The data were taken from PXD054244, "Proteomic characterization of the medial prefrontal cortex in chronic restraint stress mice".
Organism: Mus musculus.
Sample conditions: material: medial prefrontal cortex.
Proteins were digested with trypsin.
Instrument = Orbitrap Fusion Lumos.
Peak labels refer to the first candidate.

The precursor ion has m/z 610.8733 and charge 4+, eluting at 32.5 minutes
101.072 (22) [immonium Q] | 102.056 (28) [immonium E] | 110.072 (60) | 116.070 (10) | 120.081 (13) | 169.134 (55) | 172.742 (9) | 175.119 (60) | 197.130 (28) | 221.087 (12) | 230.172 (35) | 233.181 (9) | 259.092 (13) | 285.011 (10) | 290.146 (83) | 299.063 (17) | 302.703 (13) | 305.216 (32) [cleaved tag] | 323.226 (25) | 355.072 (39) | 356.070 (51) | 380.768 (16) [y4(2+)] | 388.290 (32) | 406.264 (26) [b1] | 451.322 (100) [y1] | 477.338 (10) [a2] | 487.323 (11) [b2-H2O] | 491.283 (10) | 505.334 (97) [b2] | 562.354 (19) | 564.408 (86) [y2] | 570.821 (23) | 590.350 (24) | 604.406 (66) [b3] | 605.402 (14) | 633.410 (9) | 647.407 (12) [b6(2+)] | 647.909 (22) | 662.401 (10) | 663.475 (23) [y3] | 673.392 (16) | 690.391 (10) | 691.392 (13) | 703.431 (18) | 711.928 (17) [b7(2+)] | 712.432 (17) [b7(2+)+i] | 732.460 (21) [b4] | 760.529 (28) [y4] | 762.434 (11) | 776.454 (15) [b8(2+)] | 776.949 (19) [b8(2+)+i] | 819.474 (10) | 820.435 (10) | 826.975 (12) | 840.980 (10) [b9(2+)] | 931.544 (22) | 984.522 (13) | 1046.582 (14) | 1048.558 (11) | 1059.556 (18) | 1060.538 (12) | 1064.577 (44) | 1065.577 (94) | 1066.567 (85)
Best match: [TMTpro]-TVVQEK[TMTpro]EEEPVIK[TMTpro] (90%)
Molecular formula: C91[13C]21H189N19[15N]6O33; Theoretical neutral mass: 2439.4406 Da; Matched intensity: 37%; Bonds covered: 11 of 12; Order not fixed by the main ion series: E5-K6